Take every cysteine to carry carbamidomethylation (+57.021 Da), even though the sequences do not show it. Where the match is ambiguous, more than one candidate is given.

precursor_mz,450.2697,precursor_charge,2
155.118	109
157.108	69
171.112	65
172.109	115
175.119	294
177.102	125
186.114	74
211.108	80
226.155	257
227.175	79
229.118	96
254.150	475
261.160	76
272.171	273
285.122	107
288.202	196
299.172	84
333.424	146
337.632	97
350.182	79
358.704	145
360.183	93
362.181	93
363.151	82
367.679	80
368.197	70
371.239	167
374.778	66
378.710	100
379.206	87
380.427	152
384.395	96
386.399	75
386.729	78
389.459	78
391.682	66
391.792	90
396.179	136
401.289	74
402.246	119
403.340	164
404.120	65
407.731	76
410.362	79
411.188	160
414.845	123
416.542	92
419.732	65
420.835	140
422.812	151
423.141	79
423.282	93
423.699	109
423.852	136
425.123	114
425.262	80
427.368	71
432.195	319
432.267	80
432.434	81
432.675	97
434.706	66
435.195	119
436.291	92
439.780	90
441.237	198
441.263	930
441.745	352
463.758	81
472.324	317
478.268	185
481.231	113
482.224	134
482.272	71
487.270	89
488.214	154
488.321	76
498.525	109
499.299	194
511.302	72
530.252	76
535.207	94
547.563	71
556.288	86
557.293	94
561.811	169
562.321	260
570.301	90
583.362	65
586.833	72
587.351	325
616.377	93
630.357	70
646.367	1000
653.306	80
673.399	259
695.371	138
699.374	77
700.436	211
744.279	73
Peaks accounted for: y1 at 175.119 | y2 at 288.202 | y3 at 401.289 | y4 at 472.324 | y5 at 587.351 | y6 at 700.436 | y1-H2O at 157.108 | b4-NH3 at 411.188 | b5-NH3 at 482.224 | a2 at 172.109 | prec-H2O++ at 441.263
Call: QALDALLR [firm]
Formula: C39H70N12O12
Precursor error: +1.4 ppm
Share of listed intensity explained: 20%
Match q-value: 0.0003
Taxon: Toxoplasma gondii
Neutral mass: 898.525 Da

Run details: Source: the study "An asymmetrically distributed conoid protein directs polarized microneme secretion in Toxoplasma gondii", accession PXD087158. The analysed material came from Toxoplasma gondii ME49. Biotinylated proteins enriched on streptavidin magnetic beads, separated by SDS-PAGE, in-gel reduced, alkylated and trypsin-digested; peptides analysed by LC-MS/MS on Orbitrap Astral and Orbitrap Eclipse. Conditions of this sample: extract: streptavidin enrichment of biotinylated proteins, in-gel tryptic digest. Proteins were subjected to digestion with trypsin.